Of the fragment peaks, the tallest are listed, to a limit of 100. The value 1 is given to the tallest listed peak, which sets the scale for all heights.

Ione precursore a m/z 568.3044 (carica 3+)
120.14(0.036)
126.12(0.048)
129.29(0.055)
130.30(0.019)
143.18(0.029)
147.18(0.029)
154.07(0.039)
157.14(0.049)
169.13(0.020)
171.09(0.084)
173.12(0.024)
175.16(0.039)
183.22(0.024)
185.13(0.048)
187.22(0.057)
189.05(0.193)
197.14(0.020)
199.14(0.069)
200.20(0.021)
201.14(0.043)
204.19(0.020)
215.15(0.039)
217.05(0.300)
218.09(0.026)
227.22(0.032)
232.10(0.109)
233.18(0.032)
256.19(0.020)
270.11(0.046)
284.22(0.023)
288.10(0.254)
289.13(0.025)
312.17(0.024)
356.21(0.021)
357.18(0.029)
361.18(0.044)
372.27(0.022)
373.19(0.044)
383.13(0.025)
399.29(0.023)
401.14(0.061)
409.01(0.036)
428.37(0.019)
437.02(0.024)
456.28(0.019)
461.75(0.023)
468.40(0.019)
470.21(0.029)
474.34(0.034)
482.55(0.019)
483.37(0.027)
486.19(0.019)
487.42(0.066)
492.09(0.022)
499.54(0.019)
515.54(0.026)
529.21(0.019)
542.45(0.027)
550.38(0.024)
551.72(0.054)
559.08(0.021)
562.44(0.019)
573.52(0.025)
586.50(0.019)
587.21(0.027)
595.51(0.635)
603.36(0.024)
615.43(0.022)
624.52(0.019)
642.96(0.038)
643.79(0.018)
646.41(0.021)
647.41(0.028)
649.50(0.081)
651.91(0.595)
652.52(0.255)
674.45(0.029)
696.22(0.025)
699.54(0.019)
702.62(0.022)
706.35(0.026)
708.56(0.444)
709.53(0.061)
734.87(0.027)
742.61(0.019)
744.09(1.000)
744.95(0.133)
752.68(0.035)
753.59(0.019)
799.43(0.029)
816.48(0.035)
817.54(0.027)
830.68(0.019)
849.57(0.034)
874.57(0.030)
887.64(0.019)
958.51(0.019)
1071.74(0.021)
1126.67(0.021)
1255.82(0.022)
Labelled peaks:
y_13++ 744.09
y_10++ 595.51
y_11++ 651.91
y_12++ 708.56
b_2+ 217.05
b_3+ 288.10
a_2+ 189.05
y_2+ 232.10
y_8++ 487.42
b_4+ 401.14
b_3-H2O+ 270.11
y_3+ 361.18
y_1+ 175.16
b_4-H2O+ 383.13
y_5+ 603.36
Sequences that fit:
1. SEALISETLRLEEGR, probability 98%
Modifications: none
Mass error: +1.0 ppm
Share of listed intensity explained: 58%
Backbone bonds with an ion: 9 of 14
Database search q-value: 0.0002
Protein's organism: Methylorubrum extorquens
Residues the ladder does not order: S1-E2, S6-E7, T8-R10, L11-E12

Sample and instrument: The sample is from Methylorubrum extorquens PA1. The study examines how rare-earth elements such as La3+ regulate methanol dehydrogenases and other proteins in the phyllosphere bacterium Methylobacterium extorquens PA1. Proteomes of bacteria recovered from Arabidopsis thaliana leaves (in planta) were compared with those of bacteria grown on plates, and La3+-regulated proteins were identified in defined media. Conditions of this sample: strain: PA1; material: bacterial cells. The digesting enzyme was trypsin. Fragmentation: HCD; instrument: Orbitrap Fusion. Fragments were measured at unit resolution, so match them within 0.5 m/z.